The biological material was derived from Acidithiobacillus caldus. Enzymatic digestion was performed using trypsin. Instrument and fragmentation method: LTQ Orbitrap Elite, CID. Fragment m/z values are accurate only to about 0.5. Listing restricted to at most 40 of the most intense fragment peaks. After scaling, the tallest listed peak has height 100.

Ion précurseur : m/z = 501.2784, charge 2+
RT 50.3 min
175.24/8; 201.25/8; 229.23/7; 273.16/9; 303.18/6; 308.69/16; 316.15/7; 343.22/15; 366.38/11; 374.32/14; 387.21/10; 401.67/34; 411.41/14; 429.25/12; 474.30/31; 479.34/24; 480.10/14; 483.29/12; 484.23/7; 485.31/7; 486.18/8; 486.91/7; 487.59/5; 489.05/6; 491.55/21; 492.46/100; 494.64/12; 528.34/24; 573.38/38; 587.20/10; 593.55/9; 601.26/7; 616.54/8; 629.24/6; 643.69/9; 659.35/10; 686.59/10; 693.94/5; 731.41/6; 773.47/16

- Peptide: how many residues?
  Length: 9 residues.

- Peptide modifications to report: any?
  No, nothing to report.

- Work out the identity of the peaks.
  175.24: y1
343.22: y3
474.30: y4
573.38: y5
773.47: y7
387.21: y7 2+
316.15: b3
429.25: b4
528.34: b5
659.35: b6
201.25: a2
492.46: parent-H2O 2+

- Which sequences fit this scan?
  DLSLVMPAR, near certain, 99%

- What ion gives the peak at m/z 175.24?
  m/z 175.24, ion y1, the last residue (R), charge 1+.

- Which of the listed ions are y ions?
  y1, y3, y4, y5 and y7.

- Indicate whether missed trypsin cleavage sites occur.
  No.

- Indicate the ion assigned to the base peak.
  The identity of the m/z 492.46 peak is parent-H2O 2+: the whole peptide after loss of water.